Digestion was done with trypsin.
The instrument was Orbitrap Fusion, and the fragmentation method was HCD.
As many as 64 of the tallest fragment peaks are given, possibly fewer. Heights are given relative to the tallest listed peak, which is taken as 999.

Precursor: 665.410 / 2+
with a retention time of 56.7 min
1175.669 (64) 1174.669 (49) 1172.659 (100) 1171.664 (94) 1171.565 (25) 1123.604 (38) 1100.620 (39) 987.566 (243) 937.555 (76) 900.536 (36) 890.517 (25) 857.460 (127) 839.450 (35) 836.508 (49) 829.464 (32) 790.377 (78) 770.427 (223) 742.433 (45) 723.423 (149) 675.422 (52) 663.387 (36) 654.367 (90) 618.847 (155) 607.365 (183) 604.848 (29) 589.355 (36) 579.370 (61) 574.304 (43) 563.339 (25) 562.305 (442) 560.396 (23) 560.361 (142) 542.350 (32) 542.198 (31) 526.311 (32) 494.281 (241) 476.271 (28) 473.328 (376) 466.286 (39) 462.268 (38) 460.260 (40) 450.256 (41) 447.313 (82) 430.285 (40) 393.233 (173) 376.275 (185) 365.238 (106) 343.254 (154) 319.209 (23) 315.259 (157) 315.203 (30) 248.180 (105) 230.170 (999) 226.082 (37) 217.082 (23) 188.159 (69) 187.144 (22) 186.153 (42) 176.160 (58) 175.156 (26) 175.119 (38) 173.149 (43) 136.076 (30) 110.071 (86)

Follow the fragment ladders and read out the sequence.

Precursor: m/z 665.410; charge: 2+; neutral mass: 1328.805 Da.

y series, read from the C-terminus, beginning at water plus a proton (19.018):
y1 376.275: +357.257 = K(+229.16)
y2 447.313: +71.038 = A
y3 560.396: +113.083 = L/I
y4 675.422: +115.026 = D
y6 900.536: +225.114 = a gap that could be P + Q
y7 987.566: +87.030 = S
From the last y ion to the whole peptide (MH+): 342.25 = L/I with the terminal +229.16

b-ion series, N-terminus onward, starting at 1.007 (a proton):
b1 343.254: +342.247 = L/I with the terminal +229.16
b2 430.285: +87.031 = S
b(n) 770.427: +340.142 = a gap, left open
Last b ion to MH+ minus water: 541.38 = a gap, left open

Putting the steps together: (+229.16)-LS{225.114}DLAK(+229.16). This is not a full sequence. Each L may be isoleucine.

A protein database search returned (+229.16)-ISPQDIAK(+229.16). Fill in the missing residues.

225.114 Da is PQ, whose residues add up to 225.111.
Whole peptide: calculated 1328.807 Da, measured 1328.805.

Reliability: firm, 99%
What each peak is: {"cleaved tag": 230.170, "a1": 315.259, "b1": 343.254, "y1": 376.275, "b2": 430.285, "y2": 447.313, "y7++": 494.281, "y3": 560.396, "y4": 675.422, "a5": 742.433, "b5": 770.427, "y6": 900.536, "y7": 987.566}